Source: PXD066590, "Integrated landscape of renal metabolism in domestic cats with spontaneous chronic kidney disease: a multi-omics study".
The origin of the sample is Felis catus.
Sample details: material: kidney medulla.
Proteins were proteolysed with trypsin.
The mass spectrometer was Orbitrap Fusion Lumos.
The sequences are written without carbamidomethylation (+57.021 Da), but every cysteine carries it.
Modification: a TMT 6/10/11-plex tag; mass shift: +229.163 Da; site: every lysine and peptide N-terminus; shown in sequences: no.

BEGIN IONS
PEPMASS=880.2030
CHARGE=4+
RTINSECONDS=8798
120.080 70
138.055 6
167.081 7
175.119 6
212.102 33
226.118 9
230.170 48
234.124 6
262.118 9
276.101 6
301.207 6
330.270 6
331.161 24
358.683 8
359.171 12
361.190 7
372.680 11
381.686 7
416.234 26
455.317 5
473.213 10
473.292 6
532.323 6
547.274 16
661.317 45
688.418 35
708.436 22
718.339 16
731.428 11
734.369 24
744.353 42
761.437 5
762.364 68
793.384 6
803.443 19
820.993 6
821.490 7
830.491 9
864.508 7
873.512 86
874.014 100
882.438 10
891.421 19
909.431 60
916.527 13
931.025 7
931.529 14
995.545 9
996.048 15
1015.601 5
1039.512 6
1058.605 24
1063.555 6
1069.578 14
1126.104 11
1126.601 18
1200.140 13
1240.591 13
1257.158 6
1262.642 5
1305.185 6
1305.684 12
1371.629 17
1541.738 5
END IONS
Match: ADMNTFPNFNFEDPKFEVIDKPQS, probability 0.99
PTMs: only the fixed ones | Molecular formula: C152[13C]12H244N33[15N]3O47S | Precursor error: -0.4 ppm | Explained intensity: 79% | Bond coverage: 15 of 23 | Source protein: ATP synthase peripheral stalk subunit F6, mitochondrial (ATP5PF, A0ABI7YEX0) | Position in protein: 98-121 | Protein's organism: Felis catus
Assigned peaks:
ion	m/z
immonium F	120.080
int(PN)	212.102
int(PQ)	226.118
whole tag	230.170
int(NF-CO)	234.124
int(NF)	262.118
b1	301.207
y3	331.161
int(FPN)	359.171
b2	416.234
int(PK)	455.317
int(PNFN)	473.213
int(DK)	473.292
b3	547.274
b4	661.317
y4	688.418
int(PKFE)	731.428
a5	734.369
b5-H2O	744.353
b5	762.364
y5	803.443
int(PKFEV)	830.491
y11-H2O++	864.508
y11++	873.512
y11++ 13C	874.014
b6-H2O	891.421
b6	909.431
y6	916.527
y12++	931.025
y12++ 13C	931.529
y13++	995.545
y13++ 13C	996.048
y7	1015.601
y15++	1126.104
y15++ 13C	1126.601
y18++	1305.185
y18++ 13C	1305.684